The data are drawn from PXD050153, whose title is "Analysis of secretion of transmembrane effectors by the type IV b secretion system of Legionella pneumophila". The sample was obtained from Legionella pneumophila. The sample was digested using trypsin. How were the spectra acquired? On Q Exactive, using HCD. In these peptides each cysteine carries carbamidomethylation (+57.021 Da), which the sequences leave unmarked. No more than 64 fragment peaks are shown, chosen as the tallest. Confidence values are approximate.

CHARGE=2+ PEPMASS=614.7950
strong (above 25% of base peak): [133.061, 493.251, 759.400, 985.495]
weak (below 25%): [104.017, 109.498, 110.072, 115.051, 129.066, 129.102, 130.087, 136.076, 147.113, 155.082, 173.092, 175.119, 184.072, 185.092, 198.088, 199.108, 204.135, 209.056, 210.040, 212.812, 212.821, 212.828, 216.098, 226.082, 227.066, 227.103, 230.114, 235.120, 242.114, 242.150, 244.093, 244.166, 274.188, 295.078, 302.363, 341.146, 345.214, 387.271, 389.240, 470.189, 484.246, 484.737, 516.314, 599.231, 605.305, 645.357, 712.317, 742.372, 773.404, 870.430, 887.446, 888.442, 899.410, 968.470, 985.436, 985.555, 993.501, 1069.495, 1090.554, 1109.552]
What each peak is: 175.119 = y1 +R, 274.188 = y2 +V, 387.271 = y3 +I, 516.314 = y4 +E, 645.357 = y5 +E, 759.400 = y6 +N, 888.442 = y7 +E, 985.495 = y8 +P, 493.251 = y8 2+, 244.093 = b2 +DQ, 341.146 = b3 +P, 470.189 = b4 +E, 742.372 = y6-NH3, 870.430 = y7-H2O, 968.470 = y8-NH3, 484.246 = y8-H2O 2+, 484.737 = y8-NH3 2+, 226.082 = b2-H2O, 227.066 = b2-NH3, 216.098 = a2, 199.108 = internal-PE-CO, 227.103 = internal-PE, 599.231 = internal-PENEE, 712.317 = internal-PENEEI
Candidate: DQPENEEIVR, probability 99%
Molecular formula: C50H81N15O21; Mass error: +1.9 ppm; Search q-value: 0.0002; Source protein: NADH-quinone oxidoreductase subunit N (nuoN, A0AAN5T016); Taxon: Legionella pneumophila; Peptide ends: one end was not made by the enzyme